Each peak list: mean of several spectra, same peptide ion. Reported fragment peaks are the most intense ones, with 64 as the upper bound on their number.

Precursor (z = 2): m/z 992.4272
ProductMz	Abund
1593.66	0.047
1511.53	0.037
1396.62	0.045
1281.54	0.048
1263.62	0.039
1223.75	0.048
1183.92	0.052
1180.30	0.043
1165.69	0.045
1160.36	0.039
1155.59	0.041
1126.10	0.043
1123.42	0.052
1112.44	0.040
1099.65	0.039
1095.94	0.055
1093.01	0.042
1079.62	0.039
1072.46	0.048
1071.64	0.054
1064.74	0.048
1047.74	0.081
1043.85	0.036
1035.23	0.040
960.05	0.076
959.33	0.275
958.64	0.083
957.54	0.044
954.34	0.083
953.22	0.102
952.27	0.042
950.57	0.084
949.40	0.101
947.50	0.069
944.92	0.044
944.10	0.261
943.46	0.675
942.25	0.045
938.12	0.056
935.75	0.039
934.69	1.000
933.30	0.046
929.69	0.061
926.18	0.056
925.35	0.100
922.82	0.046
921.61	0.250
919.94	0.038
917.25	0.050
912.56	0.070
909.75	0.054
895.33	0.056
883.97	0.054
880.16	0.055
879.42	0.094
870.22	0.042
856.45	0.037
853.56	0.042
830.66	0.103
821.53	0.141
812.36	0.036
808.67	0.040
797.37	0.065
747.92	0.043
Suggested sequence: IIFVDDTTS[+79.9663]DEDYDKK
Posterior probability: 0.80
Next best: IIFVDDTT[+79.9663]SDEDYDKK, 0.10
These differ only in where the modification sits.
Ion assignments (best match):
797.37 → y6
830.66 → y14-H3PO4++
879.42 → y14++
895.33 → y7-NH3
912.56 → y7
943.46 → p-H3PO4++
1180.30 → y9
1281.54 → y10
1396.62 → y11
1511.53 → y12
1593.66 → y13-NH3

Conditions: The specimen is from Plasmodium falciparum. Acquired with CID fragmentation. Expect fragment mass errors of up to 0.5 m/z.